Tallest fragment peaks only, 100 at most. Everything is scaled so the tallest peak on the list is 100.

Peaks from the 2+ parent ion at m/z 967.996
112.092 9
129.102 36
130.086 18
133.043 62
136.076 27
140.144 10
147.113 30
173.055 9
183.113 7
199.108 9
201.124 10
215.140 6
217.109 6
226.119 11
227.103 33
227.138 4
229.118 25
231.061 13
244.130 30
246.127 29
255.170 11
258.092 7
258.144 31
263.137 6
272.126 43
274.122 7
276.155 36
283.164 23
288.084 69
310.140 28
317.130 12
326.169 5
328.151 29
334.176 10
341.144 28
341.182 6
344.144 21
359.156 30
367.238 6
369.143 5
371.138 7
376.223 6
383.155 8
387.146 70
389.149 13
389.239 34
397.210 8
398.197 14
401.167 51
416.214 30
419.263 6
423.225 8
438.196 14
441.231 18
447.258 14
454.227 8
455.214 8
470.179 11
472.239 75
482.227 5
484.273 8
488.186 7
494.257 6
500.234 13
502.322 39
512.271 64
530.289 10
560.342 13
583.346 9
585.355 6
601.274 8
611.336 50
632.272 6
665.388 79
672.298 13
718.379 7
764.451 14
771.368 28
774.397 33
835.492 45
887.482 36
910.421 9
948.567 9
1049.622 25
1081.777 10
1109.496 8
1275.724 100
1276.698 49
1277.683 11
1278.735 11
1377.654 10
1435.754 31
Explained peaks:
m/z 1275.72: y11
m/z 665.39: y5
m/z 472.24: a5
m/z 288.08: int. DDG
m/z 512.27: int. PETLA
m/z 133.04: imm(C(cam))
m/z 401.17: b4
m/z 611.34: int. PETLAV
m/z 835.49: y7
m/z 272.13: int. DGV
m/z 502.32: y4
m/z 129.10: y1-H2O
m/z 276.16: y2
m/z 389.24: y3
m/z 1435.75: y12
m/z 258.14: y2-H2O
m/z 147.11: y1
m/z 328.15: int. PET
m/z 310.14: int. PET-H2O
m/z 136.08: imm(Y)
m/z 1049.62: y9
m/z 229.12: b2
m/z 344.14: b3
m/z 130.09: y1-NH3
m/z 441.23: int. PETL
m/z 447.26: int. LAVY
m/z 764.45: y6
m/z 500.23: b5
m/z 317.13: int. GVC[Carbamidomethyl]
m/z 334.18: int. AVY
m/z 201.12: a2
m/z 948.57: y8
m/z 383.16: b4-H2O
m/z 718.38: y12^2
m/z 376.22: int. VYL
m/z 482.23: b5-H2O
Best hit: LDDGVC[Carbamidomethyl]PETLAVYLLEK
Estimated confidence: secure
Theoretical neutral mass: 1933.9707 Da
Matched intensity: 59%
Protein: Aminotransferase (TPE_1960, S6A8U4)
Residues: 570-586
Order not shown by the fragments: L1-D2, P7-E8

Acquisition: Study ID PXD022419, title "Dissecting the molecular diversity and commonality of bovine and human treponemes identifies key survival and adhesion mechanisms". Sample details: organism: Treponema pedis; material: cell pellet. Peptides were produced with trypsin as the protease. The peptides were measured on Q Exactive.